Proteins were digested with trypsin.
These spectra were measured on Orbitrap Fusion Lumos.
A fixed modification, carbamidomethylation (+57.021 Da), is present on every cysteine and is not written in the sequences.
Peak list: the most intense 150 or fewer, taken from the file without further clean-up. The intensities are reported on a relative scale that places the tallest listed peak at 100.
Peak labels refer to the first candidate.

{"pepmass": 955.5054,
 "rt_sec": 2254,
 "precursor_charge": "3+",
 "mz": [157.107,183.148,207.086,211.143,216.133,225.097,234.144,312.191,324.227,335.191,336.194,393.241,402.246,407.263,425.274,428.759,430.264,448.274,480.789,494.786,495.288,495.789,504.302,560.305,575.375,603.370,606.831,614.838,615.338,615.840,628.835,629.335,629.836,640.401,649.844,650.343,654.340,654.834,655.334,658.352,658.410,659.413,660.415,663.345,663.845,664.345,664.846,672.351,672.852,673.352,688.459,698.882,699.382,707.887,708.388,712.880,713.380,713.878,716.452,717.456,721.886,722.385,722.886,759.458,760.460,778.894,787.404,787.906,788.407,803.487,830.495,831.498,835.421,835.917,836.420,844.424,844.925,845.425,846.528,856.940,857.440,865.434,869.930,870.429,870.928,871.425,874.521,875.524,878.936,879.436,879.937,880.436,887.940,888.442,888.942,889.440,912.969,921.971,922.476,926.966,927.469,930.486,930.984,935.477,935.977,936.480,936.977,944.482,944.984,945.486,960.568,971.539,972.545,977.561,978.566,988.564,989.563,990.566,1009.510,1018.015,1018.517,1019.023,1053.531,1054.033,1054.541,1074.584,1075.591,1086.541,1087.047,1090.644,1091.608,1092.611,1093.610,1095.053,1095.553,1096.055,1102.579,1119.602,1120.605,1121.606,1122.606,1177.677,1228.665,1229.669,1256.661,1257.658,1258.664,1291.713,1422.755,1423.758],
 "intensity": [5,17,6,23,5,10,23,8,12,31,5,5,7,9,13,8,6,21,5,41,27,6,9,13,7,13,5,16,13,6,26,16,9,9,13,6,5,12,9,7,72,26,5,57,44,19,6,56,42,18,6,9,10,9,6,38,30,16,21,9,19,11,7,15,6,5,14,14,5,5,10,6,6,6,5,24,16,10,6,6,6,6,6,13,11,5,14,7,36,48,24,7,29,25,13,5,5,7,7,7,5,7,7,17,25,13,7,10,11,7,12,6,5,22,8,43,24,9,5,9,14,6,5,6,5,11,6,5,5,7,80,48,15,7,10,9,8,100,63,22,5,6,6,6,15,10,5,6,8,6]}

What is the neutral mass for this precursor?
2863.494 Da, found by subtracting 1.00728 from the m/z and multiplying the difference by 3.

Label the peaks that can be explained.
* 234.14 = y2 +SK
* 335.19 = y3 +T
* 448.27 = y4 +L
* 658.41 = y6 +PL
* 759.46 = y7 +T
* 830.50 = y8 +A
* 977.56 = y9 +F
* 1090.64 = y10 +I
* 1177.68 = y11 +S
* 1291.71 = y12 +N
* 1422.76 = y13 +M
* 504.30 = b4
* 603.37 = b5 +V
* 716.45 = b6 +I
* 803.49 = b7 +S
* 402.25 = b7^2
* 874.52 = b8 +A
* 988.56 = b9 +N
* 494.79 = b9^2
* 1119.60 = b10 +M
* 560.31 = b10^2
* 1256.66 = b11 +H
* 628.84 = b11^2
* 672.35 = b12^2 +S
* 721.89 = b13^2 +V
* 787.40 = b14^2 +M
* 844.42 = b15^2 +N
* 887.94 = b16^2 +S
* 944.48 = b17^2 +I
* 1018.02 = b18^2 +F
* 1053.53 = b19^2 +A
* 216.13 = y2-H2O
* 430.26 = y4-H2O
* 640.40 = y6-H2O
* 393.24 = b7-H2O^2
* 428.76 = b8-H2O^2
* 971.54 = b9-NH3
* 1102.58 = b10-NH3
* 663.35 = b12-H2O^2
* 712.88 = b13-H2O^2
* 778.89 = b14-NH3^2
* 835.42 = b15-H2O^2
* 878.94 = b16-H2O^2
* 879.44 = b16-NH3^2
* 935.48 = b17-H2O^2
* 935.98 = b17-NH3^2
* 1009.51 = b18-NH3^2
* 1095.05 = b20-H2O^2
* 575.38 = a5
* 688.46 = a6
* 846.53 = a8
* 960.57 = a9
* 1091.61 = a10
* 1228.67 = a11
* 183.15 = int. PI-CO
* 207.09 = int. HS-H2O
* 211.14 = int. PI
* 225.10 = int. HS
* 312.19 = int. TPL
* 324.23 = int. PLL
* 425.27 = int. TPLL
* 336.19 = y3 iso1
* 495.29 = b9^2 iso1
* 495.79 = b9^2 iso2
* 629.34 = b11^2 iso1
* 629.84 = b11^2 iso2
* 659.41 = y6 iso1
* 660.42 = y6 iso2
* 663.85 = b12-H2O^2 iso1
* 664.35 = b12-H2O^2 iso2
* 664.85 = b12-H2O^2 iso3
* 672.85 = b12^2 iso1
* 673.35 = b12^2 iso2
* 713.38 = b13-H2O^2 iso1
* 713.88 = b13-H2O^2 iso2
* 717.46 = b6 iso1
* 722.39 = b13^2 iso1
* 722.89 = b13^2 iso2
* 760.46 = y7 iso1
* 787.91 = b14^2 iso1
* 788.41 = b14^2 iso2
* 831.50 = y8 iso1
* 835.92 = b15-H2O^2 iso1
* 836.42 = b15-H2O^2 iso2
* 844.93 = b15^2 iso1
* 845.43 = b15^2 iso2
* 875.52 = b8 iso1
* 879.94 = b16-NH3^2 iso1
* 880.44 = b16-NH3^2 iso2
* 888.44 = b16^2 iso1
* 888.94 = b16^2 iso2
* 889.44 = b16^2 iso3
* 936.48 = b17-NH3^2 iso1
* 936.98 = b17-NH3^2 iso2
* 944.98 = b17^2 iso1
* 945.49 = b17^2 iso2
* 972.55 = b9-NH3 iso1
* 978.57 = y9 iso1
* 989.56 = b9 iso1
* 990.57 = b9 iso2
* 1018.52 = b18^2 iso1
* 1019.02 = b18^2 iso2
* 1054.03 = b19^2 iso1
* 1054.54 = b19^2 iso2
* 1092.61 = a10 iso1
* 1093.61 = a10 iso2
* 1095.55 = b20-H2O^2 iso1
* 1096.06 = b20-H2O^2 iso2
* 1120.61 = b10 iso1
* 1121.61 = b10 iso2
* 1122.61 = b10 iso3
* 1229.67 = a11 iso1
* 1257.66 = b11 iso1
* 1258.66 = b11 iso2
* 1423.76 = y13 iso1

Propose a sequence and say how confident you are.
RPIHVISANMHSVMNSIFATPLLTSK
Probability: 99%
Not ruled out: none found

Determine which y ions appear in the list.
y2, y3, y4, y6, y7, y8, y9, y10, y11, y12 and y13.

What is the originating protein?
Uncharacterized protein (Fjoh_1028, A5FL55), residues 287 to 312.

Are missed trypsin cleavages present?
Missed cleavages: none.